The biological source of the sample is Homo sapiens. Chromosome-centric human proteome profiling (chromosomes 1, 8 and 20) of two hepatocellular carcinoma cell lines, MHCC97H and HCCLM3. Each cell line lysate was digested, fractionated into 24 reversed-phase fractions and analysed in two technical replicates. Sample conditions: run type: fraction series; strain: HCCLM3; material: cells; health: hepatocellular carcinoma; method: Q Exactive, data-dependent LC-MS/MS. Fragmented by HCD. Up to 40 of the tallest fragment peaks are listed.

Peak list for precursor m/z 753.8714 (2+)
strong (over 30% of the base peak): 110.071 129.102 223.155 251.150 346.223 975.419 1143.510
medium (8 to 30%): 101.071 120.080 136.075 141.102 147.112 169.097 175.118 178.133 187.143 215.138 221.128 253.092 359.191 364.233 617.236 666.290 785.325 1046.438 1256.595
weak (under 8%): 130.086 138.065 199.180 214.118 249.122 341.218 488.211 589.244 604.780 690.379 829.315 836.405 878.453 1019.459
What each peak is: y1 +K at 147.112; y3 +PD at 359.191; y5 +C(+57.02)F at 666.290; y8 +PPD at 975.419; y8(2+) at 488.211; y10 +PA at 1143.510; y11 +L at 1256.595; b2 +HI at 251.150; b3 +L at 364.233; y1-18 at 129.102; y1-17 at 130.086; b3-18 at 346.223; a2 at 223.155; internal PA-28 at 141.102; internal PA at 169.097; internal PPDC(+57.02)F at 617.236; imm H at 110.071; imm F at 120.080
Sequence: HILPAPPDC(+57.02)FPDK
Assignment confidence: 99%
Other contenders: none found
Chemical formula: C69H103N17O19S | Share of listed intensity explained: 76% | Backbone bonds with an ion: 6 of 12 | Protein's organism: Homo sapiens